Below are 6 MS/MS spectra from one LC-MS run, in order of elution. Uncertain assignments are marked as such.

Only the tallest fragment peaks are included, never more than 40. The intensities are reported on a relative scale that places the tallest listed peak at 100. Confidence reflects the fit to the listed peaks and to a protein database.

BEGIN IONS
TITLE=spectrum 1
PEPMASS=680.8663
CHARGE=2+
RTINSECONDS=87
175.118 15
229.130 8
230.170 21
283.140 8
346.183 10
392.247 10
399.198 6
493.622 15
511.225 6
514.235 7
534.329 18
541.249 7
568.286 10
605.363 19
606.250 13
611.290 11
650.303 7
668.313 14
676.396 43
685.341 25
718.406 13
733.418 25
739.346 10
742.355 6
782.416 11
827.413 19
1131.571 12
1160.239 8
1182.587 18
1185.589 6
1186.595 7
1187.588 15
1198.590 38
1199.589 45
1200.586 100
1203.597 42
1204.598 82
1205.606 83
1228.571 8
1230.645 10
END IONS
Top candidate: [+304.2071]-SAAAAGPGQGGGR (99%)
Share of listed intensity explained: 29%
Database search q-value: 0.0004
Species: Homo sapiens
Precursor neutral mass: 1359.718 Da
Ions assigned:
175.118,y1
346.183,y4
685.341,y8
827.413,y10
392.247,b1
534.329,b3
605.363,b4
676.396,b5
733.418,b6
1186.595,b12
514.235,y6-NH3
611.290,y7-NH3
668.313,y8-NH3
739.346,y9-NH3
283.140,int PGQ

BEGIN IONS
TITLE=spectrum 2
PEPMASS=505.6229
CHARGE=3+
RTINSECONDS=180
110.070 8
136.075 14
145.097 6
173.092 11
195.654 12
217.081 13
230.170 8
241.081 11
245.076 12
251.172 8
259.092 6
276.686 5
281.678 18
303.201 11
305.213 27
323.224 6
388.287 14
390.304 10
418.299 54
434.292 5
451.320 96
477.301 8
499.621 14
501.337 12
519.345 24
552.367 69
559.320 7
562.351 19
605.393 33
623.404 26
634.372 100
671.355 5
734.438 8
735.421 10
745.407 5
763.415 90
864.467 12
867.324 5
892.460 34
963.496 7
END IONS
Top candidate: [+304.2071]-ITDEEATK[+304.2071] (99%)
Share of listed intensity explained: 84%
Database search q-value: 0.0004
Species: Homo sapiens
Precursor neutral mass: 1513.847 Da
Ions assigned:
451.320,y1
552.367,y2
276.686,y2 2+
623.404,y3
418.299,b1
519.345,b2
634.372,b3
763.415,b4
892.460,b5
963.496,b6
434.292,y1-NH3
605.393,y3-H2O
303.201,y3-H2O 2+
734.438,y4-H2O
735.421,y4-NH3
864.467,y5-NH3
501.337,b2-H2O
745.407,b4-H2O
390.304,a1
499.621,p-H2O 3+
145.097,int AT-CO
173.092,int AT
217.081,int TD
241.081,int EE-H2O
245.076,int DE
259.092,int EE
305.213,tag ion

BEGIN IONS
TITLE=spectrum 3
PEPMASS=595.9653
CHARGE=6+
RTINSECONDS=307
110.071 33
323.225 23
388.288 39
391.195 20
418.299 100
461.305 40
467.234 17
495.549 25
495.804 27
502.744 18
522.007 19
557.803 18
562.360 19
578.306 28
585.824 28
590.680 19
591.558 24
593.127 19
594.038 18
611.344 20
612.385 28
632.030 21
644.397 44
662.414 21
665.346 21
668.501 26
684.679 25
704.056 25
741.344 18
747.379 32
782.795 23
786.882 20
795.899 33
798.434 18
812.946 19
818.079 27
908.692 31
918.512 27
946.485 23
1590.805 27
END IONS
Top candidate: [+304.2071]-LPEC[+57.0215]EADDGC[+57.0215]PK[+304.2071]PPEIAHGYVEHSVR (60%)
Precursor neutral mass: 3569.748 Da
Ions assigned:
946.485,y8
747.379,y13 2+
1590.805,y14
795.899,y14 2+
818.079,y19 3+
418.299,b1
644.397,b3
593.127,p-NH3 6+
110.071,imm. H

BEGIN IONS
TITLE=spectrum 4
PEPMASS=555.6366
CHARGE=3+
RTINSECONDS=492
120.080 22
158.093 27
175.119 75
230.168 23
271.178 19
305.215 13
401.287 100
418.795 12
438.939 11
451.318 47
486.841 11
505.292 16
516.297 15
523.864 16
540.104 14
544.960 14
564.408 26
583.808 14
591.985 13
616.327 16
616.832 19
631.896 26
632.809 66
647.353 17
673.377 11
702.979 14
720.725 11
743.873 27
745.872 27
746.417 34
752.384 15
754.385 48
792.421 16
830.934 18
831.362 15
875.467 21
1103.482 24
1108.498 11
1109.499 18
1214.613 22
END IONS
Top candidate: [+304.2071]-EAEREVMDLLR (99%)
Share of listed intensity explained: 46%
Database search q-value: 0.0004
Species: Homo sapiens
Precursor neutral mass: 1663.888 Da
Ions assigned:
175.119,y1
401.287,y3
647.353,y5
746.417,y6
875.467,y7
616.327,y10 2+
505.292,b2
632.809,b8 2+
158.093,y1-NH3
271.178,y2-NH3
1214.613,y10-NH3
305.215,tag ion
616.832,y10 2+ M+1

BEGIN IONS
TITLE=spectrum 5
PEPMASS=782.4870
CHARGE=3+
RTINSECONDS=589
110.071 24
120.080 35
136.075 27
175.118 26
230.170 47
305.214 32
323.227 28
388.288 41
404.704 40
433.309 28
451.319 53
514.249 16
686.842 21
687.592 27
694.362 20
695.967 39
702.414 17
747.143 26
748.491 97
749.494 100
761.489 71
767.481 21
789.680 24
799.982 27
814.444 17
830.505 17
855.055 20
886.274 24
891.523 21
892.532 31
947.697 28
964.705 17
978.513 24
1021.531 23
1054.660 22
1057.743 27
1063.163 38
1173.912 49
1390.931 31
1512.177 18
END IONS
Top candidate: [+304.2071]-M[+15.9949]VSGFIPLK[+304.2071]PTVK[+304.2071] (90%)
Share of listed intensity explained: 26%
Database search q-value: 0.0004
Precursor neutral mass: 2344.439 Da
Ions assigned:
451.319,y1
748.491,y4
1390.931,y7
695.967,y7 2+
433.309,y1-H2O
891.523,b6-CH4SO
120.080,imm. F
305.214,tag ion

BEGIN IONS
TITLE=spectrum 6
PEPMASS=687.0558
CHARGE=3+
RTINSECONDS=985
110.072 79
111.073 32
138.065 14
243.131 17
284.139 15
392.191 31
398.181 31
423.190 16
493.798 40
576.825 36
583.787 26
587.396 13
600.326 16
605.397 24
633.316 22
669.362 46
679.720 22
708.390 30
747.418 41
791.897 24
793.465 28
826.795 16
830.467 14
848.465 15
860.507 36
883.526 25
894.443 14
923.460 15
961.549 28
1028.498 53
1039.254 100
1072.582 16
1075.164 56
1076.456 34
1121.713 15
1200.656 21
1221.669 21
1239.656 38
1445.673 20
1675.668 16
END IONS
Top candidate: [+304.2071]-IDDVLHTLTGAMSLLR (90%)
Share of listed intensity explained: 19%
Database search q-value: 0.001
Species: Homo sapiens
Precursor neutral mass: 2058.146 Da
Ions assigned:
848.465,y8
961.549,y9
600.326,y11 2+
747.418,b4
860.507,b5
110.072,imm. H

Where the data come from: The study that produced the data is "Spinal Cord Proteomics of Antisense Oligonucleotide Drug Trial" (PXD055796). Biological source: Homo sapiens. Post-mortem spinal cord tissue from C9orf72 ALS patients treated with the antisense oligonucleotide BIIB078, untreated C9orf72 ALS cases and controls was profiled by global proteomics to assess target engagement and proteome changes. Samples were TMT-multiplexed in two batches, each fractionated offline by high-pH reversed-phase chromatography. Conditions of this sample: run type: fraction series; material: spinal cord tissue; extract: high-pH reversed-phase peptide fraction; fraction: 55. The peptides come from proteins digested with trypsin. Instrument and fragmentation method: Orbitrap Astral, HCD.